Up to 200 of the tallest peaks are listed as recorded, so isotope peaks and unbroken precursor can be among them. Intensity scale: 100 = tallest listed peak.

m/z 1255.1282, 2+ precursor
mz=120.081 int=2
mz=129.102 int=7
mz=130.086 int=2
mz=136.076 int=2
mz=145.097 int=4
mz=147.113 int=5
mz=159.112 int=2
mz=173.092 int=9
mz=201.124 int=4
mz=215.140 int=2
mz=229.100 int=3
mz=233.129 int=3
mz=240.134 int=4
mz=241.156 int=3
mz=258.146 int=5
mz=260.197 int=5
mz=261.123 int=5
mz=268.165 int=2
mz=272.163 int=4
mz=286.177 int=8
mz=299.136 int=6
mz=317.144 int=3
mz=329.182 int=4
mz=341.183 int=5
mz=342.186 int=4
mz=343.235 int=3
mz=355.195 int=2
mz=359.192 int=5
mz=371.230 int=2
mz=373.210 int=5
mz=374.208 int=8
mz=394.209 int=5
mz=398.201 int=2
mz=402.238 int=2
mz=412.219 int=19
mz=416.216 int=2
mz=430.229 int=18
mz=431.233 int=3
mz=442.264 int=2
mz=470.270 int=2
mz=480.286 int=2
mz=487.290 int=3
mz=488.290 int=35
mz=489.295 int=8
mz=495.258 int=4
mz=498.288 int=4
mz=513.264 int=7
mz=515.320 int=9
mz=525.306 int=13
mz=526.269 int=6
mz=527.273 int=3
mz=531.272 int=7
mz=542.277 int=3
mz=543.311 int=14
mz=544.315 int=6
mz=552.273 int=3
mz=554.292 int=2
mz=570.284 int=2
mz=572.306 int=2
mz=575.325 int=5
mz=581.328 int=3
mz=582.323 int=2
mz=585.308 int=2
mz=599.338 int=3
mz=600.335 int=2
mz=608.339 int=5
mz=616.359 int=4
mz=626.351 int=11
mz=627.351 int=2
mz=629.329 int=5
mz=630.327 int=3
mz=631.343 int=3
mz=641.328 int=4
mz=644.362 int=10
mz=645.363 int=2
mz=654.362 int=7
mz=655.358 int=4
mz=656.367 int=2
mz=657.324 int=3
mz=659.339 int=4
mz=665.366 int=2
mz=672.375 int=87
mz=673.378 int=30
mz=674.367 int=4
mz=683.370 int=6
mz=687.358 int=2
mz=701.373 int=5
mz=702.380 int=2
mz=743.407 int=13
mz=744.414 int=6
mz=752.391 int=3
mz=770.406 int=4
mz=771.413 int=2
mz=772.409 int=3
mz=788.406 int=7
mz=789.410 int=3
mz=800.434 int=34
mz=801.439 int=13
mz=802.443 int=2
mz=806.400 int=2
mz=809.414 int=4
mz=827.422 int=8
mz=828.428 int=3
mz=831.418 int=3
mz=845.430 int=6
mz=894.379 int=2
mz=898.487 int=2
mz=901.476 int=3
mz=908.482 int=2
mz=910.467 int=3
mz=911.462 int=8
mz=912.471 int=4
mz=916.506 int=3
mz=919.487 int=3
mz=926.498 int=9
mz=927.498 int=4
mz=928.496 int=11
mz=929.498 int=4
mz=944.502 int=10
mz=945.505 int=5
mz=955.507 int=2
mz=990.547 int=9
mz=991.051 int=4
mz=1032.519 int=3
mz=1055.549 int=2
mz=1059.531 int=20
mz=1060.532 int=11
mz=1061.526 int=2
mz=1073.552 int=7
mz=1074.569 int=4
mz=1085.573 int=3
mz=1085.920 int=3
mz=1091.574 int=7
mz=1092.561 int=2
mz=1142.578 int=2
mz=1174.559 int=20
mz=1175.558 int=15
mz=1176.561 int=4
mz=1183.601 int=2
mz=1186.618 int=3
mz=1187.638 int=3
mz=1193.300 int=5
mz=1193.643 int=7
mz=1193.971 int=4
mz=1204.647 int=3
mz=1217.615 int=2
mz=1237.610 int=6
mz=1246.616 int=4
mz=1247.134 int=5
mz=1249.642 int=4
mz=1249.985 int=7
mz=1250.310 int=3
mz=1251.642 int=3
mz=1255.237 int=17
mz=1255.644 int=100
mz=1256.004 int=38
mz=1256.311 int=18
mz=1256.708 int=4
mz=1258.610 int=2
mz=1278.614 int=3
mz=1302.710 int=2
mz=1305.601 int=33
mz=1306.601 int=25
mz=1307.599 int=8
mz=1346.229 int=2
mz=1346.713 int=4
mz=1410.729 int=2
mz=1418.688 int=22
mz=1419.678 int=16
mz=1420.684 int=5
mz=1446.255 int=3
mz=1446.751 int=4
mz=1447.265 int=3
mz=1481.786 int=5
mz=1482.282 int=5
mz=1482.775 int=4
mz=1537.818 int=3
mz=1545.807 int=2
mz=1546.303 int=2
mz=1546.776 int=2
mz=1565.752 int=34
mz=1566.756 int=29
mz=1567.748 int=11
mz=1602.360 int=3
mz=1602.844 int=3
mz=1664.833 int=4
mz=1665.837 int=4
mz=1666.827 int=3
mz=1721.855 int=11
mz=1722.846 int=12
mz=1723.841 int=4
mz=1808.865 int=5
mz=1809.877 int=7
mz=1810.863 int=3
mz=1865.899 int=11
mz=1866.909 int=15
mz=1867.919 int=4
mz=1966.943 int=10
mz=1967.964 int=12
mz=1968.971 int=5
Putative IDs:
1) TALSGLTGSGVFIMDMQGAPSPMLK, 99%
Elemental formula: C109H181N27O34S3 | Theoretical neutral mass: 2508.2426 Da | Error: -0.3 ppm | Backbone bonds with an ion: 22 of 24 | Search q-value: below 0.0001 | Protein match: Uncharacterized protein (Amuc_0513, B2UNY1) | Organism: Akkermansia muciniphila | Neutral mass: 2508.242 Da
Identified fragments: y1+ = 147.113, y2+ = 260.197, y4+ = 488.290, y5+ = 575.325, y6+ = 672.375, y7+ = 743.407, y8+ = 800.434, y9+ = 928.496, y10+ = 1059.531, y11+ = 1174.559, y12+ = 1305.601, y13+ = 1418.688, y14+ = 1565.752, y15+ = 1664.833, y16+ = 1721.855, y17+ = 1808.865, y18+ = 1865.899, y19+ = 1966.943, b2+ = 173.092, b3+ = 286.177, b4+ = 373.210, b5+ = 430.229, b6+ = 543.311, b7+ = 644.362, b8+ = 701.373, b9+ = 788.406, b10+ = 845.430, b11+ = 944.502, b12+ = 1091.574, b13+ = 1204.647, y1-H2O+ = 129.102, y1-NH3+ = 130.086, y3-NH3+ = 374.208, y6-H2O+ = 654.362, y9-NH3+ = 911.462, b3-H2O+ = 268.165, b4-H2O+ = 355.195, b5-H2O+ = 412.219, b6-H2O+ = 525.306, b7-H2O+ = 626.351, b8-H2O+ = 683.370, b9-H2O+ = 770.406, b10-H2O+ = 827.422, b11-H2O+ = 926.498, b12-H2O+ = 1073.552, a2+ = 145.097, a5+ = 402.238, a6+ = 515.320, a11+ = 916.506, parent-NH3++ = 1246.616, internal LS = 201.124, internal LT = 215.140, internal PM = 229.100, internal LSG-H2O = 240.134, internal LSG = 258.146, internal ALS = 272.163, internal ALSG = 329.182, internal PML = 342.186, internal SGLT = 359.192, internal LSGL = 371.230, internal PSPML = 526.269, immonium F = 120.081, b5+ M+1 = 431.233, y4+ M+1 = 489.295, internal PSPML M+1 = 527.273, b6+ M+1 = 544.315, b7-H2O+ M+1 = 627.351, b7+ M+1 = 645.363, y6+ M+1 = 673.378, b8+ M+1 = 702.380, y7+ M+1 = 744.414, b9-H2O+ M+1 = 771.413, b9+ M+1 = 789.410, y8+ M+1 = 801.439, y8+ M+2 = 802.443, b10-H2O+ M+1 = 828.428, y9-NH3+ M+1 = 912.471, b11-H2O+ M+1 = 927.498, y9+ M+1 = 929.498, b11+ M+1 = 945.505, y10+ M+1 = 1060.532, y10+ M+2 = 1061.526, y11+ M+1 = 1175.558, y11+ M+2 = 1176.561, y12+ M+1 = 1306.601, y12+ M+2 = 1307.599, y14+ M+1 = 1566.756, y14+ M+2 = 1567.748, y15+ M+1 = 1665.837, y15+ M+2 = 1666.827, y16+ M+1 = 1722.846, y16+ M+2 = 1723.841, y17+ M+1 = 1809.877, y18+ M+1 = 1866.909, y18+ M+2 = 1867.919

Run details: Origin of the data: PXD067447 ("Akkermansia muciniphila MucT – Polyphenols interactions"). The sample is from Akkermansia muciniphila ATCC BAA-835. The proteins underwent trypsin digestion. Fragmentation by HCD; spectra measured on Orbitrap Exploris 480.